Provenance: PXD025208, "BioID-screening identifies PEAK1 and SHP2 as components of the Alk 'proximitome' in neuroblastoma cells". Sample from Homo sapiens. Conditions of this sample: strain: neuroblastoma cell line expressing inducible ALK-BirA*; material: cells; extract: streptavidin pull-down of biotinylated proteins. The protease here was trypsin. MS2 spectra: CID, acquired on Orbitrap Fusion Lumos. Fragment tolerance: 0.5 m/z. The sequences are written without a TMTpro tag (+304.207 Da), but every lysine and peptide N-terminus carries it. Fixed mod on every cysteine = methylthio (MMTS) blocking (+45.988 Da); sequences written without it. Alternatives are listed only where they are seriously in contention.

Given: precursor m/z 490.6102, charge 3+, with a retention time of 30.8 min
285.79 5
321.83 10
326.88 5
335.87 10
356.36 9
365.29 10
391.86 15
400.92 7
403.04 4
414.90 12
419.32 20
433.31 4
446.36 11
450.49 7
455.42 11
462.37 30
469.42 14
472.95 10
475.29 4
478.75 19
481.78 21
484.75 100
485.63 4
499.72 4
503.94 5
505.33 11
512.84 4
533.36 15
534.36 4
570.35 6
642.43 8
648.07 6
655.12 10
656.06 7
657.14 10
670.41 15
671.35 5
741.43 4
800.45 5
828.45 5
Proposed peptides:
1. SLHSAHSLASR (very strong)
Mods: only the fixed ones
Calculated monoisotopic mass: 1468.8071 Da
Precursor mass error: +1.1 ppm
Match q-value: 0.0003
From protein: Protein transport protein Sec16A (SEC16A, O15027)
Protein's organism: Homo sapiens
Residues whose order the peaks leave open: S1-L2, L8-R11
Annotated peaks:
285.79 5 ?
321.83 10 b3^2
326.88 5 ?
335.87 10 y6^2
356.36 9 ?
365.29 10 b4^2
391.86 15 b5-H2O^2
400.92 7 b5^2
403.04 4 ?
414.90 12 y8^2
419.32 20 ?
433.31 4 ?
446.36 11 y4
450.49 7 ?
455.42 11 ?
462.37 30 ?
469.42 14 b6^2
472.95 10 ?
475.29 4 ?
478.75 19 ?
481.78 21 ?
484.75 100 parent-H2O^3
485.63 4 ?
499.72 4 ?
503.94 5 b7-H2O^2
505.33 11 b2
512.84 4 b7^2
533.36 15 y5
534.36 4 y5 13C
570.35 6 ?
642.43 8 b3
648.07 6 ?
655.12 10 ?
656.06 7 ?
657.14 10 ?
670.41 15 y6
671.35 5 y6 13C
741.43 4 y7
800.45 5 b5
828.45 5 y8